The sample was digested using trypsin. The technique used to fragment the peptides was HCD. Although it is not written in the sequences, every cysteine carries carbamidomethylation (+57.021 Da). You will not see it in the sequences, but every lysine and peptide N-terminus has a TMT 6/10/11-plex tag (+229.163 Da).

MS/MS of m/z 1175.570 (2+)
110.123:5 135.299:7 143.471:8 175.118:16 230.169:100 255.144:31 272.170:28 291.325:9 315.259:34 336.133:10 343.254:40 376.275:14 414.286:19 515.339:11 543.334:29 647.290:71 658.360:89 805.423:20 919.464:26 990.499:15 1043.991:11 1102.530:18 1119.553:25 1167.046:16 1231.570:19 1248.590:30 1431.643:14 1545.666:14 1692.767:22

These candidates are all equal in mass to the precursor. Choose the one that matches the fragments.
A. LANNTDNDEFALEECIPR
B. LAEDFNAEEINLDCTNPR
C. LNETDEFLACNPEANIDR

LAEDFNAEEINLDCTNPR, candidate B.

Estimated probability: 90%
Fragment annotation: y1 175.118 | y2 272.170 | y5 647.290 | y9 1102.530 | y10 1231.570 | y12 1431.643 | y13 1545.666 | y14 1692.767 | b1 343.254 | b2 414.286 | b3 543.334 | b4 658.360 | b5 805.423 | b6 919.464 | b7 990.499 | b8 1119.553 | b9 1248.590 | y2-NH3 255.144 | a1 315.259 | a3 515.339 | prec-NH3++ 1167.046 | intact tag 230.169